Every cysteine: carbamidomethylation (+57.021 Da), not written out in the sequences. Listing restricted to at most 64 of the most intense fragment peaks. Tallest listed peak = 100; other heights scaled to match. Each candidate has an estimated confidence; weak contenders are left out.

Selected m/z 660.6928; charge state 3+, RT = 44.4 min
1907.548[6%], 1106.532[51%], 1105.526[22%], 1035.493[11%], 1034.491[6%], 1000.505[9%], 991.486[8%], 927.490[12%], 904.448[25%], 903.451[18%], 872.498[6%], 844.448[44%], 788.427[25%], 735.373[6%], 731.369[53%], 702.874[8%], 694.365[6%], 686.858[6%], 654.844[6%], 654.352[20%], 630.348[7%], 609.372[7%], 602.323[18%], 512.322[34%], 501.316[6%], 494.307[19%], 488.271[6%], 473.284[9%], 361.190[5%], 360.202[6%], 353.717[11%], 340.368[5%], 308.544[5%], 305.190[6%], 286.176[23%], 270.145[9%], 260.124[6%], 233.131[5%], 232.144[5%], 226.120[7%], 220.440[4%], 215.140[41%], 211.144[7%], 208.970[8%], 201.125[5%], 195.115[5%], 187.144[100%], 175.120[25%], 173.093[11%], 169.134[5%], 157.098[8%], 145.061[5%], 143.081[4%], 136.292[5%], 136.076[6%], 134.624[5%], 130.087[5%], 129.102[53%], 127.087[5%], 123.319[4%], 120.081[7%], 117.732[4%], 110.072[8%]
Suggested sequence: GVNKLPPPSVM[+15.9949]IEEINAR (confidence 0.99)
PTMs: oxidation on M11 | Explained intensity: 36% | Backbone bonds with an ion: 11 of 17 | Protein: Flavin-containing monooxygenase 1 (FMO1, Q01740) | Species: Homo sapiens
Interpreted peaks: 129.102 a(2); 157.098 b(2); 175.120 y(1); 305.190 b(6)++; 353.717 b(7)++; 360.202 y(3); 473.284 y(4); 494.307 b(5)-H2O; 512.322 b(5); 602.323 y(5); 609.372 b(6); 731.369 y(6); 844.448 y(7); 872.498 b(9)-H2O; 927.490 y(8)-CH4SO; 991.486 y(8)

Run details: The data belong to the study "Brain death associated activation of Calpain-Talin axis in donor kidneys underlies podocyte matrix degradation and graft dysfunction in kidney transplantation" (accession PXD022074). The material is from Homo sapiens. The sample: run type: fraction series; material: kidney cortex biopsy, pooled; fraction: gel slice 13. enzyme=trypsin. Acquisition instrument: Q Exactive HF.